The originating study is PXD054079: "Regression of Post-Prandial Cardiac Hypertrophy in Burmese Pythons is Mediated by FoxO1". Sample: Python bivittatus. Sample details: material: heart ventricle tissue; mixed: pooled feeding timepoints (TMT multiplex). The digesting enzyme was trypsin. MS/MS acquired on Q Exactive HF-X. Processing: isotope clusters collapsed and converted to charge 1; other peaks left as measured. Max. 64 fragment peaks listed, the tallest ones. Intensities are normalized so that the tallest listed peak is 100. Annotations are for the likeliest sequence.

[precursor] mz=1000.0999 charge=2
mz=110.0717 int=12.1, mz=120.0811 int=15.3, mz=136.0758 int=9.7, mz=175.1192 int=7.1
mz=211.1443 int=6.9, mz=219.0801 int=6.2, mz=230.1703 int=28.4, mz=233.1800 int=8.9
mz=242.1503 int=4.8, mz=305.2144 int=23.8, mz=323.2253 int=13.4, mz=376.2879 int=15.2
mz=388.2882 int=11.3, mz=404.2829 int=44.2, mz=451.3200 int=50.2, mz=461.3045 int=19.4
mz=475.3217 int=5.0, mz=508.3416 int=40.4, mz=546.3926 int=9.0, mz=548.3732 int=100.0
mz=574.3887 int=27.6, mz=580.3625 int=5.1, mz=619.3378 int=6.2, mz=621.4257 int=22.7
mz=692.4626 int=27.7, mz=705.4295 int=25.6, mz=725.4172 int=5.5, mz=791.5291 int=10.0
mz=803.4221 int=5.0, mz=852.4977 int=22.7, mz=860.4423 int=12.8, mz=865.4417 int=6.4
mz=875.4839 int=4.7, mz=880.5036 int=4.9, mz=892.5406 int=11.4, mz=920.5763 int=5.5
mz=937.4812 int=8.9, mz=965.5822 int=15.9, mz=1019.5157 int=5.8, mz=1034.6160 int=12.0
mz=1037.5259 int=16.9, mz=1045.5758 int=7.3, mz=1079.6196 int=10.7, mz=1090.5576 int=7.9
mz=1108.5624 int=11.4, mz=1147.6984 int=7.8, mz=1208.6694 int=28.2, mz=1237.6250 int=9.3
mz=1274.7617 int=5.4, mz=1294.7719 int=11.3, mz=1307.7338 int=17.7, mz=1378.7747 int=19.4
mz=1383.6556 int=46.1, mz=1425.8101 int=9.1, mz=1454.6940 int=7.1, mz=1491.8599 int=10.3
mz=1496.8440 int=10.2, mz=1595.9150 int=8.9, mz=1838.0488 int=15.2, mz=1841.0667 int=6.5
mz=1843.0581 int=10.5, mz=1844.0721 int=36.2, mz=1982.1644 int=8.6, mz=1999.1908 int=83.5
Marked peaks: 451.3200 y1; 508.3416 y2; 621.4257 y3; 692.4626 y4; 791.5291 y5; 920.5763 y6; 1034.6160 y7; 1147.6984 y8; 1294.7719 y9; 1425.8101 y10; 1595.9150 y12; 404.2829 b1; 461.3045 b2; 574.3887 b3; 705.4295 b4; 852.4977 b5; 965.5822 b6; 1079.6196 b7; 1208.6694 b8; 1307.7338 b9; 1378.7747 b10; 1491.8599 b11; 376.2879 a1; 546.3926 a3; 1999.1908 prec; 242.1503 internal-ALG; 120.0811 imm F; 305.2144 intact tag
Top hit: (tmtpro)-VGIMFLNEVALGK(tmtpro)
Probability correct: 0.99
Formula: C80[13C]14H157N17[15N]4O23S
Calculated monoisotopic mass: 1998.1833 Da
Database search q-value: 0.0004
Species: Python bivittatus
Measured neutral mass: 1998.185 Da